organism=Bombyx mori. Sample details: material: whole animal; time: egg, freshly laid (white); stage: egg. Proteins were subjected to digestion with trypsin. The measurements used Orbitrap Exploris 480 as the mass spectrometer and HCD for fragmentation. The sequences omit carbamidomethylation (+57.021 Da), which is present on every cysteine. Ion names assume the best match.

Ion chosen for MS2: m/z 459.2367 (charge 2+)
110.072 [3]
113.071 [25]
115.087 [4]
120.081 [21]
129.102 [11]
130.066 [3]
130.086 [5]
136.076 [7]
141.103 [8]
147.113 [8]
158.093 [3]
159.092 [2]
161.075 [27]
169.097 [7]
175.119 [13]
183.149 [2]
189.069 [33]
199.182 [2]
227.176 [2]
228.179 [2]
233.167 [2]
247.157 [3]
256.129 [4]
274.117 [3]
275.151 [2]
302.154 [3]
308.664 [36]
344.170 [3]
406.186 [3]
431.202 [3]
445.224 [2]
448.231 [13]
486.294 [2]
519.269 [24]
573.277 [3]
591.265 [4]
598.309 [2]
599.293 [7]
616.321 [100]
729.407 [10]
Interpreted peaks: 175.119 is y1 +R, 448.231 is y3 +SW, 519.269 is y4 +A, 616.321 is y5 +P, 308.664 is y5++, 729.407 is y6 +L, 189.069 is b2 +GM, 302.154 is b3 +L, 158.093 is y1-NH3, 344.170 is y2-NH3, 431.202 is y3-NH3, 598.309 is y5-H2O, 599.293 is y5-NH3, 161.075 is a2, 141.103 is int. PA-CO, 169.097 is int. PA, 256.129 is int. PAS, 274.117 is int. SW, 159.092 is imm(W)
Top hit: GMLPASWR
Probability correct: 99%
Alternative assignments: -
Modified residues: none | Mass error: -0.1 ppm | Bond coverage: 5 of 7 | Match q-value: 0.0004 | Neutral mass: 916.459 Da